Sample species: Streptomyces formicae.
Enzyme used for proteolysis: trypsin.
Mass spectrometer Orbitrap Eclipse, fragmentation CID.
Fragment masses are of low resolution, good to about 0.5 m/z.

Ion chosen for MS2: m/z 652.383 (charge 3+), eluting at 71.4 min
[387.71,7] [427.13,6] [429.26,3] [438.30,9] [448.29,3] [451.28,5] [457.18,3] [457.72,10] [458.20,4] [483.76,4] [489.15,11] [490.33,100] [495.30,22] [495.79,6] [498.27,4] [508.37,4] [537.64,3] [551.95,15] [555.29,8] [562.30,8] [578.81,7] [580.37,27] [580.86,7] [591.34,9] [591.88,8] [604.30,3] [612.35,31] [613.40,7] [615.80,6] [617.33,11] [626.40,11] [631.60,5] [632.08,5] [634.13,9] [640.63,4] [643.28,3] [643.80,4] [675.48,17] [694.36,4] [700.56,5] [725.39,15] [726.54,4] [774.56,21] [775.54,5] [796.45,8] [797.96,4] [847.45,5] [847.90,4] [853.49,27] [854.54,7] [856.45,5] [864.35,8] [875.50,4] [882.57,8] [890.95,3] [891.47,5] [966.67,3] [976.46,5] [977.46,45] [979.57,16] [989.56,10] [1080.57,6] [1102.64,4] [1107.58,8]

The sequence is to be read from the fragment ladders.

The precursor appears at m/z 652.383 with charge 3+; its neutral mass is 1954.127 Da.

The y ladder begins at 19.018 (water plus a proton) and is read from the C-terminus:
y 498.27: +479.25 = a stretch of undetermined residues
y 555.29: +57.02 = G
y 612.35: +57.06 = G
y 725.39: +113.04 = L/I
y 796.45: +71.06 = A
y 853.49: +57.04 = G
y 966.67: +113.18 = L/I
y 1080.57: +113.90 = a mass that would fit N, or G + G
Subtract the last y ion from the whole peptide (MH+): 874.56 = a stretch of undetermined residues

b ladder, read from the N-terminal end, beginning with a proton (1.007):
b 562.30: +561.29 = tentatively A + W, or C(+57.02) + P, or E + Q, or R + T, after taking off the terminal +304.21, order unknown
b 675.48: +113.18 = L/I
b 774.56: +99.08 = V
b 875.50: +100.94 = T
b 989.56: +114.06 = a mass that would fit N, or G + G
b 1102.64: +113.08 = L/I

Partial sequence: <gap 561.29>LVT<gap 114.06>LGALGG<gap 479.25>. L is written for L/I.

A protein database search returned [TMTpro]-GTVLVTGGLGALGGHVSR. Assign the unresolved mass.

561.29 = [TMTpro]-GTV (calculated 561.345)
114.06 = GG (calculated 114.043)
479.25 = HVSR (calculated 479.260)
Its calculated mass is 1954.128 Da, and the precursor gives 1954.127.

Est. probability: 99%
Peak assignments: 498.27 = y4; 555.29 = y5; 612.35 = y6; 725.39 = y7; 796.45 = y8; 853.49 = y9; 966.67 = y10; 483.76 = y10(2+); 1080.57 = y12; 591.34 = y13(2+); 562.30 = b3; 675.48 = b4; 774.56 = b5; 875.50 = b6; 438.30 = b6(2+); 989.56 = b8; 495.30 = b8(2+); 1102.64 = b9; 551.95 = b9(2+); 580.37 = b10(2+); 613.40 = y6 iso1; 726.54 = y7 iso1; 775.54 = b5 iso1; 854.54 = y9 iso1